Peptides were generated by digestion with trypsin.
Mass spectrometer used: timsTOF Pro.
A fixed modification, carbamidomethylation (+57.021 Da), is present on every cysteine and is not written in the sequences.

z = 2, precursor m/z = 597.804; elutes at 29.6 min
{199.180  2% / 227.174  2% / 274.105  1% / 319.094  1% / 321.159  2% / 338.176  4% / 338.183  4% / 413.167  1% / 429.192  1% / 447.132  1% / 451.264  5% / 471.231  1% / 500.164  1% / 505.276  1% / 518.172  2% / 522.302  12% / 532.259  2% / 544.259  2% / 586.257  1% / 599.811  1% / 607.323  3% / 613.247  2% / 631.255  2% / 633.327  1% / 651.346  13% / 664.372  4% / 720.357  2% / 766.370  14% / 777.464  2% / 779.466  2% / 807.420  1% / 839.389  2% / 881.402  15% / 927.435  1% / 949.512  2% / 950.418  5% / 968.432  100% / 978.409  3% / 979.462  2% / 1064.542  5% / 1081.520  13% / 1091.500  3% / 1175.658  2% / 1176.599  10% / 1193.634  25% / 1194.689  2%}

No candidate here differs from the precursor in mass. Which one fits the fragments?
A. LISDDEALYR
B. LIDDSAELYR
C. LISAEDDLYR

Which one? A, LISDDEALYR. Matched ions (b and y): 10 for A, 7 for B and 6 for C.

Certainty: 99%
Peak assignments: a2+ = 199.180, b2+ = 227.174, y2-NH3+ = 321.159, y2+ = 338.183, internal-SDDE = 447.132, y3+ = 451.264, y4-NH3+ = 505.276, y4+ = 522.302, y9-H2O++ = 532.259, b5+ = 544.259, y5-H2O+ = 633.327, y5+ = 651.346, y6+ = 766.370, y7+ = 881.402, y8-H2O+ = 950.418, y8+ = 968.432, y9+ = 1081.520